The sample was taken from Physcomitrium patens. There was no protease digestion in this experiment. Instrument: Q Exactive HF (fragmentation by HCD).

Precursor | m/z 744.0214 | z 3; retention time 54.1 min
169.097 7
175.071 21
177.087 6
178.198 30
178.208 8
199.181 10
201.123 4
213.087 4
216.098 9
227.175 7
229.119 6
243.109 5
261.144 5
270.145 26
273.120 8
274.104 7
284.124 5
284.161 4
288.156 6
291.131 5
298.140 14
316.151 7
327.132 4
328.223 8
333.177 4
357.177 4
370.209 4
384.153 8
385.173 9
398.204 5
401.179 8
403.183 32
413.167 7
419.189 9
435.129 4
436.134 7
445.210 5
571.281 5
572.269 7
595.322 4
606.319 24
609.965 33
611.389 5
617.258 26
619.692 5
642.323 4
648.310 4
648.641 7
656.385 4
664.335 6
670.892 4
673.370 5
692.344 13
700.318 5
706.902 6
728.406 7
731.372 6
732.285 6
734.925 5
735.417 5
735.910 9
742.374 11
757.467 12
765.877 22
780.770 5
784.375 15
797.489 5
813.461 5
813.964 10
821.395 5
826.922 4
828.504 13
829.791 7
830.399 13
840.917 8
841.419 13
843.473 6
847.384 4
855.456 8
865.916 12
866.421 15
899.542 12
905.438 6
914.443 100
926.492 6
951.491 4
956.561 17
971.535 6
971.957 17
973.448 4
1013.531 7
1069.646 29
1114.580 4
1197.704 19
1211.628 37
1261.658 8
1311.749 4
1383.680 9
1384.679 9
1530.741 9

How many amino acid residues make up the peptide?
Residue count: 21.

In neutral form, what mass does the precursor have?
A neutral mass of 2229.042 Da follows from (m/z − 1.00728) × 3.

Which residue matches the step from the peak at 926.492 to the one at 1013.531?
With a residue mass of 87.032, serine (S) matches the gap of 87.039.

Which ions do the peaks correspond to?
int. PA 169.10; b2 175.07; int. SL 201.12; int. DP 213.09; int. LD 229.12; y2 261.14; b3-H2O 270.15; int. DPA 284.12; b3 288.16; int. PAE 298.14; int. SLD 316.15; int. PTSA 357.18; b4-H2O 385.17; y3 398.20; b4 403.18; int. DPAE 413.17; int. PAEF 445.21; y11++ 606.32; int. PAEFGD 617.26; y18+++ 648.31; y18+++ iso1 648.64; y13++ 692.34; b7 700.32; y6 742.37; y14++ 765.88; y15-H2O++ 821.40; y15++ 830.40; b8 847.38; y7 855.46; y16++ 865.92; y16++ iso1 866.42; y17-H2O++ 905.44; y17++ 914.44; y8 926.49; y18++ 971.96; y9 1013.53; y10 1114.58; y11 1211.63; y13 1383.68; y13 iso1 1384.68; y14 1530.74

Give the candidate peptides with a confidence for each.
1. SSLDPAEFGDPTSAITKDHIE, probability 0.99
Looks chimeric with: ILTMKGIAAGIQNTG, 2+, precursor 744.42. Ions: y2 177.09; b2 227.18; y3 291.13; b3 328.22; y4 419.19; y8 731.37; b7 757.47; b8 828.50; b9 899.54; b10 956.56; b11 1069.65; b12 1197.70; y13 1261.66; b13 1311.75